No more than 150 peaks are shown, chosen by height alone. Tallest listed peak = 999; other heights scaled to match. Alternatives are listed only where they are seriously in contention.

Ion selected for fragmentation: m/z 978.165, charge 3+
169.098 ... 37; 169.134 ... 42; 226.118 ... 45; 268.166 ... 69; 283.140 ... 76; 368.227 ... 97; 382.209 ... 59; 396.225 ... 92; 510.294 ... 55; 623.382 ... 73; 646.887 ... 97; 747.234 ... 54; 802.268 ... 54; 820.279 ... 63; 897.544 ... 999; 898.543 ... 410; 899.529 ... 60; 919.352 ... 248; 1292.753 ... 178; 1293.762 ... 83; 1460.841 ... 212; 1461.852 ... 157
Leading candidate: EGTDC(cam)DAAVPVANATPAPQGIPPTTIIQK
Assignment confidence: 60%
Competing matches: another sequence or form (40%)
Neutral mass: 2931.473 Da
Labelled peaks:
  169.098 int PA
  226.118 int PQ
  268.166 int AVP
  283.140 int PQG
  382.209 int PVAN
  396.225 int PQGI
  510.294 int PPTTI
  623.382 int PPTTII
  646.887 y(12)++
  802.268 b(8)-H2O
  820.279 b(8)
  897.544 y(8)
  898.543 y(8) isotope
  919.352 b(9)
  1292.753 y(12)
  1293.762 y(12) isotope
  1460.841 y(14)
  1461.852 y(14) isotope

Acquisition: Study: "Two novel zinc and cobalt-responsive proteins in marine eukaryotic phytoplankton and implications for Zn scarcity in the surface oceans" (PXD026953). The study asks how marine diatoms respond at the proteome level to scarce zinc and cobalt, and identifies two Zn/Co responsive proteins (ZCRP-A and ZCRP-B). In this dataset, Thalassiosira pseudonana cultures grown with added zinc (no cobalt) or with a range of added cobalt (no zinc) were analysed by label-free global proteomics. Recorded for this sample: organism: Thalassiosira pseudonana; strain: CCMP1335; material: whole cells; treatment: cobalt added (no zinc); time: log phase; medium: EDTA-buffered trace metal seawater medium. Digestion was done with trypsin. For these measurements the instrument was Q Exactive.